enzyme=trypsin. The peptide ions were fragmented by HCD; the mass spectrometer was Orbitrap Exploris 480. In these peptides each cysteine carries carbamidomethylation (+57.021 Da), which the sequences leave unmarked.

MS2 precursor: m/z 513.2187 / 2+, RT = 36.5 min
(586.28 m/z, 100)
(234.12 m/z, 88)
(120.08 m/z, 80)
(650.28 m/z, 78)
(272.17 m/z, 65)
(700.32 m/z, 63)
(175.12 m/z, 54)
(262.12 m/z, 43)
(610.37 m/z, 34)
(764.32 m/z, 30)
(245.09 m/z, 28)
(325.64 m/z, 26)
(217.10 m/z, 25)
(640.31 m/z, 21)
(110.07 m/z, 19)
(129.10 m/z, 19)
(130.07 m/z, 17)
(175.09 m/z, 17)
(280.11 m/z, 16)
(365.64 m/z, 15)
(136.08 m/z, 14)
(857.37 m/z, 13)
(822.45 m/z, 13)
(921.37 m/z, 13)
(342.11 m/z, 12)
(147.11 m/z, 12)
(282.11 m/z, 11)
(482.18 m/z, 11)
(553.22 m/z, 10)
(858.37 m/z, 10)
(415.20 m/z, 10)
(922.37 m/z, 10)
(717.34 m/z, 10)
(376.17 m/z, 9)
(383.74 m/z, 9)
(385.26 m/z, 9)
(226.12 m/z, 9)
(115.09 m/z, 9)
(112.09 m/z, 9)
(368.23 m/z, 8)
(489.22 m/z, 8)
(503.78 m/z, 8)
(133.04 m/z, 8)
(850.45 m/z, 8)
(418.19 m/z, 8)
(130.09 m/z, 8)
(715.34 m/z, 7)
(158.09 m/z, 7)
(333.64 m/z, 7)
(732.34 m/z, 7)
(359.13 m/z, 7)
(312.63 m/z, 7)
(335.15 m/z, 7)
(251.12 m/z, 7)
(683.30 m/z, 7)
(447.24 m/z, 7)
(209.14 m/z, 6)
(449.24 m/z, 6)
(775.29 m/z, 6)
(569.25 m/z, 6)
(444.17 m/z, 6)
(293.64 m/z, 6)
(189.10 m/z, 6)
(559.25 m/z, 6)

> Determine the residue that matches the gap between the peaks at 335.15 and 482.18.
The gap comes to 147.03. The residue that fits is methionine (M) with oxidation, residue mass 147.04.

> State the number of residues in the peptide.
8 residues in total.

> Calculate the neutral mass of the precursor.
With 1.00728 as the proton mass, (m/z − 1.00728) × 2 = 1024.423 Da.

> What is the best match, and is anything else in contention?
NFNPAM(+15.99)CR
Conf.: 99%

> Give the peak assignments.
| m/z | ion |
|---|---|
| 112.09 | immonium R-NH3 |
| 120.08 | immonium F |
| 133.04 | immonium C(cam) |
| 158.09 | y1-NH3 |
| 175.12 | y1 |
| 234.12 | a2 |
| 245.09 | b2-NH3 |
| 262.12 | b2 |
| 293.64 | y5-CH4SO²⁺ |
| 325.64 | y5²⁺ |
| 335.15 | y2 |
| 359.13 | b3-NH3 |
| 376.17 | b3 |
| 418.19 | y3-CH4SO |
| 482.18 | y3 |
| 489.22 | y4-CH4SO |
| 553.22 | y4 |
| 586.28 | y5-CH4SO |
| 650.28 | y5 |
| 700.32 | y6-CH4SO |
| 764.32 | y6 |

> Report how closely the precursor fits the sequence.
Expected m/z 513.2182; deviation +1.0 ppm.

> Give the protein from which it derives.
Succinyl-CoA:3-ketoacid-coenzyme A transferase (A0A8R2C940), residues 225 to 232.